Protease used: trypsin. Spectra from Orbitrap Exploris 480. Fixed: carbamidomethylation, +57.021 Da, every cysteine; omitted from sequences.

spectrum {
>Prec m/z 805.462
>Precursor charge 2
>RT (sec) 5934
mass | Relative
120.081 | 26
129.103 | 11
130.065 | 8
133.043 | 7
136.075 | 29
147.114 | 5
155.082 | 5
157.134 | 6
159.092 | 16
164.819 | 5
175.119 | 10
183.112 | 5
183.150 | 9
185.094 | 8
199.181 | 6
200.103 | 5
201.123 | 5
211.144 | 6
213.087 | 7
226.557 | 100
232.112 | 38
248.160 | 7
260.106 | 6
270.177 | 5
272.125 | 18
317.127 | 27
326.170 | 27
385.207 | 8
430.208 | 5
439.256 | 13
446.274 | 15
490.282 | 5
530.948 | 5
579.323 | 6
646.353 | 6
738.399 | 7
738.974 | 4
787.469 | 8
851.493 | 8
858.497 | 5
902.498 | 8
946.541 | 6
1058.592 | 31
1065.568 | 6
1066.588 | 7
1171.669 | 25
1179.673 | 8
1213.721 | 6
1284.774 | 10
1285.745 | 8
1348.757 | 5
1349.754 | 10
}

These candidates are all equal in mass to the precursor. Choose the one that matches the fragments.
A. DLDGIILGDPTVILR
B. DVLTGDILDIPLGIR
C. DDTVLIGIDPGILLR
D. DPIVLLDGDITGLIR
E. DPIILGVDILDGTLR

(E)

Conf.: almost certain
Fragment assignments: 175.119 = y1; 185.094 = a2; 213.087 = b2; 272.125 = internal GVD; 326.170 = b3; 385.207 = internal LGVD; 439.256 = b4; 446.274 = y4; 787.469 = y7; 902.498 = y8; 1058.592 = y10; 1171.669 = y11